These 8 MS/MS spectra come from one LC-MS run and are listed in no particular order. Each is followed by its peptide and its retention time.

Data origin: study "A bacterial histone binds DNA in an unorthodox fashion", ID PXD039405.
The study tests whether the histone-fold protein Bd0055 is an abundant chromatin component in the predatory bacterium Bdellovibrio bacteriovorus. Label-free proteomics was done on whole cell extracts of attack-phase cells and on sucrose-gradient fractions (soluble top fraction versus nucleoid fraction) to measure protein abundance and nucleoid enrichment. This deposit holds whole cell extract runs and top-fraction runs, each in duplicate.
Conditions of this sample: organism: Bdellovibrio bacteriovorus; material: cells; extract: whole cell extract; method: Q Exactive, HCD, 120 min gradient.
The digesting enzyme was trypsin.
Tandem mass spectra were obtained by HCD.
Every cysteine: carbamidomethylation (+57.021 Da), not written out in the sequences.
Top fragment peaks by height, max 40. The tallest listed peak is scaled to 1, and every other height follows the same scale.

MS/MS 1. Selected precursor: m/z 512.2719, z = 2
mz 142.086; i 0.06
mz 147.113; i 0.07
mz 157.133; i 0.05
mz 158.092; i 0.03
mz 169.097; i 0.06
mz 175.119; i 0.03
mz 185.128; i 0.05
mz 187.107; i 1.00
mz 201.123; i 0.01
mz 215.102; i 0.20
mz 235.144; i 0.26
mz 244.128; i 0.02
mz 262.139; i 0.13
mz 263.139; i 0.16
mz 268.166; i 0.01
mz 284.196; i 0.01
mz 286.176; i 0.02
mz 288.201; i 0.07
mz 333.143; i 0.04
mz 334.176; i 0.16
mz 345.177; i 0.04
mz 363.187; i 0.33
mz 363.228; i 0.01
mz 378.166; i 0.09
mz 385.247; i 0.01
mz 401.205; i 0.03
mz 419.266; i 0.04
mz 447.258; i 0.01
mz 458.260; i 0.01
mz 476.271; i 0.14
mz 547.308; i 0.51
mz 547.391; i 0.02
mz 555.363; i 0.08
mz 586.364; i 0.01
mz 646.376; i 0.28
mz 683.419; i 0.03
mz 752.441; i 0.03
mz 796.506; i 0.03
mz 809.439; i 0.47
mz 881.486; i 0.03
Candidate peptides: {"DVYVAITDK": "99%"}
Peaks accounted for: y1 (147.11) | internal AI-CO (157.13) | internal AI (185.13) | a2 (187.11) | b2 (215.10) | internal VY-CO (235.14) | y2-H2O (244.13) | y2 (262.14) | internal VY (263.14) | internal AIT-H2O (268.17) | internal VAI (284.20) | internal AIT (286.18) | internal YVA (334.18) | y3-H2O (345.18) | y3 (363.19) | b3 (378.17) | internal VAIT (385.25) | internal AITD (401.21) | internal YVAI (447.26) | y4-H2O (458.26) | y4 (476.27) | y5 (547.31) | y6 (646.38) | y7 (809.44)
RT (min): 83.5

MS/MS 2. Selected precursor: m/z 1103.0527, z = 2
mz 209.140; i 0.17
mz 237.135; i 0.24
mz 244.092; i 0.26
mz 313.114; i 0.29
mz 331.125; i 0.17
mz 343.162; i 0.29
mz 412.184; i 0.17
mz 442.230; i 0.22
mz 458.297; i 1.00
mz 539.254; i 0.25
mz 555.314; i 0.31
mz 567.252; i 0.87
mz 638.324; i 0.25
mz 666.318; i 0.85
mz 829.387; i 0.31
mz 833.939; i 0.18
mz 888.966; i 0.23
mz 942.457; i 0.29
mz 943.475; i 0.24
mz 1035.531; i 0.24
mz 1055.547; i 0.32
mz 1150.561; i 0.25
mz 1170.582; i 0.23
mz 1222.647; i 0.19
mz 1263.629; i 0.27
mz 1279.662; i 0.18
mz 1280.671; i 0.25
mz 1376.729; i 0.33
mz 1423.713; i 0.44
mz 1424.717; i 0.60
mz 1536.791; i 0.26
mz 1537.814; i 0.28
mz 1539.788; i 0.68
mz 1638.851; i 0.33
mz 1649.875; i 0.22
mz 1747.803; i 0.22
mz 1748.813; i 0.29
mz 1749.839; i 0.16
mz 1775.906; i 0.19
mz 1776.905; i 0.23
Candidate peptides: {"DQSVHVYLLDMNFANPTIK": "99%"}
Peaks accounted for: internal VH-CO (209.14) | internal VH (237.14) | b2 (244.09) | b3-H2O (313.11) | b3 (331.13) | b4-H2O (412.18) | y4 (458.30) | a5 (539.25) | y5-NH3 (555.31) | b5 (567.25) | a6 (638.32) | b6 (666.32) | b7 (829.39) | b8 (942.46) | y9 (1035.53) | b9 (1055.55) | y10 (1150.56) | b10 (1170.58) | y11 (1263.63) | y12 (1376.73) | y13 (1539.79) | y14 (1638.85) | b15 (1747.80) | b15 iso1 (1748.81) | y15 (1775.91) | y15 iso1 (1776.91)
Another precursor seems to contribute: VENVIIIGSGPAGLTSAIYSSR [z=2] - b3 (343.16) | b4 (442.23) | y12 (1222.65) | y13 (1279.66) | y15 (1423.71) | y16 (1536.79) | y17 (1649.88)
RT (min): 128.3

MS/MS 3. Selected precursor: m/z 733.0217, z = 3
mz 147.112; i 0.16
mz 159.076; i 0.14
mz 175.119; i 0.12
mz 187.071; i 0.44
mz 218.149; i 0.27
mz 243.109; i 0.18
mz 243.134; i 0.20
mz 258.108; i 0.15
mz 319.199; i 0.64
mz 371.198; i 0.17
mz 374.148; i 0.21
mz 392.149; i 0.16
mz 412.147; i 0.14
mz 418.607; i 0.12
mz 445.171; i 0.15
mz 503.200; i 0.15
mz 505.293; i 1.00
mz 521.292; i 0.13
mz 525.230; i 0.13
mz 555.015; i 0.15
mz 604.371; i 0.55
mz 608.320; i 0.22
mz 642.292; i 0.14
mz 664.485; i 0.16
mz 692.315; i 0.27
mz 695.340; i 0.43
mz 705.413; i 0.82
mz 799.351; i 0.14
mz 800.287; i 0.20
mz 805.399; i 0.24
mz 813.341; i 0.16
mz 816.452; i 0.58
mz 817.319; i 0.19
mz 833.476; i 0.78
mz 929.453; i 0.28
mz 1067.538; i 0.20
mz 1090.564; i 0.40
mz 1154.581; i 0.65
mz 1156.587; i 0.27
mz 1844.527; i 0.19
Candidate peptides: {"GEQNMQELISSM[Oxidation]QTVSVTAK": "99%"}
Peaks accounted for: y1 (147.11) | a2 (159.08) | b2 (187.07) | y2 (218.15) | internal QN (243.11) | internal EL (243.13) | internal EQ (258.11) | y3 (319.20) | internal QNM (374.15) | b4-NH3 (412.15) | y5 (505.29) | y6 (604.37) | y7 (705.41) | b7-NH3 (800.29) | y8-NH3 (816.45) | b7 (817.32) | y8 (833.48) | y10 (1067.54) | y11 (1154.58)
RT (min): 100.5

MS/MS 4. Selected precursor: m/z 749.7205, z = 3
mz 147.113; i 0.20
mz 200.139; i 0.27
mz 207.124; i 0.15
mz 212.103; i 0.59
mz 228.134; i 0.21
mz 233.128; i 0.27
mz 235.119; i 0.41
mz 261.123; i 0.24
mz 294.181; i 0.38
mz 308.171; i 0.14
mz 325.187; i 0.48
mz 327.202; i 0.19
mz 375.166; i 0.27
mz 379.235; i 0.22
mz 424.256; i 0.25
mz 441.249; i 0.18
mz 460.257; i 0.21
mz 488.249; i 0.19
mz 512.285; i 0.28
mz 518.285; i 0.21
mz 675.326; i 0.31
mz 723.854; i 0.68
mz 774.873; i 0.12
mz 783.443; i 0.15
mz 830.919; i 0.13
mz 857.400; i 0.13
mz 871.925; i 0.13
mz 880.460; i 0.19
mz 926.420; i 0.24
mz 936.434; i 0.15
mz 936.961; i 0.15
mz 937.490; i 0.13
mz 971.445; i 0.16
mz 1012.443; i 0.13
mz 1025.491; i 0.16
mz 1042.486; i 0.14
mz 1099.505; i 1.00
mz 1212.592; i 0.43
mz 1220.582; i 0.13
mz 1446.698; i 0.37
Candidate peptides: {"YPNLVLTPHIGANTEDAFFK": "99%"}
Peaks accounted for: y1 (147.11) | internal NL-CO (200.14) | internal PH-CO (207.12) | internal PN (212.10) | internal NL (228.13) | a2 (233.13) | internal PH (235.12) | b2 (261.12) | y2 (294.18) | internal HIG (308.17) | internal PNL (325.19) | internal NLV (327.20) | b3 (375.17) | internal PNLV (424.26) | y3 (441.25) | a4 (460.26) | b4 (488.25) | y4 (512.29) | b9++ (518.29) | y12++ (675.33) | y13++ (723.85) | b7-H2O (783.44) | y15++ (830.92) | y7 (857.40) | y16++ (880.46) | y8 (971.45) | y9 (1042.49) | y10 (1099.51) | y11 (1212.59) | y13 (1446.70)
RT (min): 122.6

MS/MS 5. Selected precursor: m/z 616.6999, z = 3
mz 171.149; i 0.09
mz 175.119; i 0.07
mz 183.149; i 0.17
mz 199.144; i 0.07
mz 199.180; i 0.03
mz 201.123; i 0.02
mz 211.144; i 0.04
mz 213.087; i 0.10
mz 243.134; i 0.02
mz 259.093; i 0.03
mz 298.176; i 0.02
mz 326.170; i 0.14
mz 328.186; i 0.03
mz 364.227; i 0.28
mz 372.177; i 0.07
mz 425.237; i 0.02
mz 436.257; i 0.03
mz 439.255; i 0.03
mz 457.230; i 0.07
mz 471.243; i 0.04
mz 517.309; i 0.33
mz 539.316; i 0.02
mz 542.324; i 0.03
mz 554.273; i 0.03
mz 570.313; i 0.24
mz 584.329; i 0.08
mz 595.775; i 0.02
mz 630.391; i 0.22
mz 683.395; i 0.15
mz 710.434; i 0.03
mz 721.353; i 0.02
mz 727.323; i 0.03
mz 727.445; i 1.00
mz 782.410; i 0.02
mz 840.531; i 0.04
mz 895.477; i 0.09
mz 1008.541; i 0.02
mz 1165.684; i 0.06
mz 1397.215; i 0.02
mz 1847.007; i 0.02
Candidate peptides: {"VVEELIPDLLPLGSVVR": "99%"}
Peaks accounted for: a2 (171.15) | y1 (175.12) | internal IP-CO (183.15) | b2 (199.14) | internal IP (211.14) | internal PD (213.09) | internal EL (243.13) | internal EE (259.09) | internal IPD (326.17) | b3 (328.19) | y7++ (364.23) | internal EEL (372.18) | internal LIPD (439.26) | b4 (457.23) | internal VEEL (471.24) | y5 (517.31) | b5 (570.31) | y6 (630.39) | b6 (683.40) | y7 (727.45) | y8 (840.53) | b8 (895.48) | y11 (1165.68)
RT (min): 138.4

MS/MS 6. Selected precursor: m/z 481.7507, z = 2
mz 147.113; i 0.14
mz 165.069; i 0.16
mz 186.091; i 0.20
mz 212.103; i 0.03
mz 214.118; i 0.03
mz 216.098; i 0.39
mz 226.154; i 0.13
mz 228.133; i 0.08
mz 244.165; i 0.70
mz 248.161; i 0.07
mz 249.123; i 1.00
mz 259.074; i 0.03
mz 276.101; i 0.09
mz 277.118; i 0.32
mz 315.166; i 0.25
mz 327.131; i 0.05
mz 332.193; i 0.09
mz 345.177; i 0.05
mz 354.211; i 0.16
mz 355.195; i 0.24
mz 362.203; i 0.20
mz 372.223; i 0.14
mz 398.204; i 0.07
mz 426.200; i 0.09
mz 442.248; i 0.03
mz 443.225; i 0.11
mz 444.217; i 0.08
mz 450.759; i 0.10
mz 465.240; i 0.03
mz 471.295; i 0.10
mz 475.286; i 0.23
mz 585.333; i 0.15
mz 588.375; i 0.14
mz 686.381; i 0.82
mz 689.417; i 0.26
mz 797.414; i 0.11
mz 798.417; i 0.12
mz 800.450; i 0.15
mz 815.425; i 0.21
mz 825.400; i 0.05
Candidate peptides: {"FETNVQPK": "99%"}
Peaks accounted for: y1 (147.11) | internal NV (214.12) | internal TN (216.10) | y2-H2O (226.15) | internal VQ (228.13) | y2 (244.17) | a2 (249.12) | b2 (277.12) | internal TNV (315.17) | y3-H2O (354.21) | y3-NH3 (355.20) | y3 (372.22) | internal TNVQ (443.23) | y4 (471.30) | y5 (585.33) | y6 (686.38) | y7-H2O (797.41) | y7 (815.43)
RT (min): 48.5

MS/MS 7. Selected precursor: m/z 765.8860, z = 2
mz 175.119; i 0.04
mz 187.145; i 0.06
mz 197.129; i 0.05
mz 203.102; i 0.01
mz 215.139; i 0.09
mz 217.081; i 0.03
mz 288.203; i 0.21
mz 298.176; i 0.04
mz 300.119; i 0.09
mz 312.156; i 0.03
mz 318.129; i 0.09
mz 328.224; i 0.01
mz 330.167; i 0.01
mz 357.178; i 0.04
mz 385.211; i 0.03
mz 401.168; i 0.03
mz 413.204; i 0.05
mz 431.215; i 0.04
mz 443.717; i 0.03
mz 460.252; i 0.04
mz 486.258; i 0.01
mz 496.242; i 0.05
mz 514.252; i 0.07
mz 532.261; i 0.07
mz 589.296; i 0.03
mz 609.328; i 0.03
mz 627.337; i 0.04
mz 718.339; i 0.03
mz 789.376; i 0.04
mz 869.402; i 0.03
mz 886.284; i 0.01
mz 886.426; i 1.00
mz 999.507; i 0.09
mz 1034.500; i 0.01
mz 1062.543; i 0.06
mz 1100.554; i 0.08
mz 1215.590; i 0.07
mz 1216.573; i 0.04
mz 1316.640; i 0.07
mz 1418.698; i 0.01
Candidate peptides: {"LTTDTLPAEEGDLR": "99%"}
Peaks accounted for: y1 (175.12) | a2 (187.15) | b2-H2O (197.13) | internal TT (203.10) | b2 (215.14) | internal TD (217.08) | y2 (288.20) | b3-H2O (298.18) | internal TTD-H2O (300.12) | internal DTL-H2O (312.16) | internal TTD (318.13) | internal DTL (330.17) | b4-H2O (413.20) | b4 (431.22) | y8++ (443.72) | y4 (460.25) | b5-H2O (514.25) | b5 (532.26) | y5 (589.30) | b6-H2O (627.34) | y6 (718.34) | y7 (789.38) | y8-NH3 (869.40) | y8 (886.43) | y9 (999.51) | y10 (1100.55) | y11 (1215.59) | y12 (1316.64)
RT (min): 86.7

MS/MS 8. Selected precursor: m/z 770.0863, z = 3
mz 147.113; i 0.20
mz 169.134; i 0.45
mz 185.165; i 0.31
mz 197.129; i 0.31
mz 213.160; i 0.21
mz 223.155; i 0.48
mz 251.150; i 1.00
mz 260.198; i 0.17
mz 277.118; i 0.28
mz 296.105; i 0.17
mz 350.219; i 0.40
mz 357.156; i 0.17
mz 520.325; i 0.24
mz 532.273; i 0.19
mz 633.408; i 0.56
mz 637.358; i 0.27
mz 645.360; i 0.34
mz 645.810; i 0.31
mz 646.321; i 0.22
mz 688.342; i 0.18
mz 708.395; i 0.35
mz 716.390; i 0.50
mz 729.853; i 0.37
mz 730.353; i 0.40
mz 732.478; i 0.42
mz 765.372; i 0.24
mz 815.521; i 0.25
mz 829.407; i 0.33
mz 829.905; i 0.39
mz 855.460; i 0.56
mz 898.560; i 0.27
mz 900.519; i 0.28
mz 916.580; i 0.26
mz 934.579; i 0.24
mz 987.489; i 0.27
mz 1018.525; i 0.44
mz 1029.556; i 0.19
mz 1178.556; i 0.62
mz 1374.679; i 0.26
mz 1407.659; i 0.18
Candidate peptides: {"VIHLGLVTTPVCYFATFELK": "99%"}
Peaks accounted for: y1 (147.11) | internal PV-CO (169.13) | a2 (185.17) | internal PV (197.13) | b2 (213.16) | internal IH-CO (223.16) | internal IH (251.15) | y2 (260.20) | internal FE (277.12) | b3 (350.22) | internal PVC (357.16) | b5 (520.33) | b6 (633.41) | y5 (637.36) | y6 (708.40) | y12-NH3++ (729.85) | y12-NH3++ iso1 (730.35) | b7 (732.48) | b8-H2O (815.52) | y14-NH3++ (829.91) | y7 (855.46) | b9 (934.58) | y8 (1018.53) | y9 (1178.56) | y11 (1374.68)
RT (min): 132.4